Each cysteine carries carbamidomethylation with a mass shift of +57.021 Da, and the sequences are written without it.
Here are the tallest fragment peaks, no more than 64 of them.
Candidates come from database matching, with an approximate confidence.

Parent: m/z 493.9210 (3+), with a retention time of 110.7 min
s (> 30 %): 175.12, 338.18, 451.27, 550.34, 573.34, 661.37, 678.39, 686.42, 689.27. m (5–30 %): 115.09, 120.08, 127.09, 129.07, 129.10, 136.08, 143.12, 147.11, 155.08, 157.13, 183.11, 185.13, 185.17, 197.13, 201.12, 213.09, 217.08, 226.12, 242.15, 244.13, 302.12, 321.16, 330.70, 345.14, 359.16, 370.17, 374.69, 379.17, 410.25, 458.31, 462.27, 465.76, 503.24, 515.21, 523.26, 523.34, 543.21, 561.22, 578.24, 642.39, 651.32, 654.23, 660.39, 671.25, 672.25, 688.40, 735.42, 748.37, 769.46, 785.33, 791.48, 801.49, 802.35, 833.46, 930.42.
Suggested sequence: DKDSDQLQVIYR
Conf.: 98%
Mods: none
Molecular formula: C63H102N18O23
Error: +3.1 ppm
Matched intensity: 50%
Peak labels: {"immonium Y": 136.08, "y1": 175.12, "b2-H2O": 226.12, "internal-QL": 242.15, "b2": 244.13, "y2-NH3": 321.16, "y2": 338.18, "b6++": 345.14, "b3": 359.16, "y3": 451.27, "b5-H2O": 543.21, "y4": 550.34, "b5": 561.22, "y5-NH3": 661.37, "b6-NH3": 672.25, "y5": 678.39, "b6": 689.27, "b7-NH3": 785.33, "y6": 791.48, "b8": 930.42}

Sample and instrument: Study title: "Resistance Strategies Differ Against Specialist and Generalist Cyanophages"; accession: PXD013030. Sample details: organism: Synechococcus; treatment: cyanophage infection. Digestion enzyme: trypsin. Measured on Q Exactive (HCD).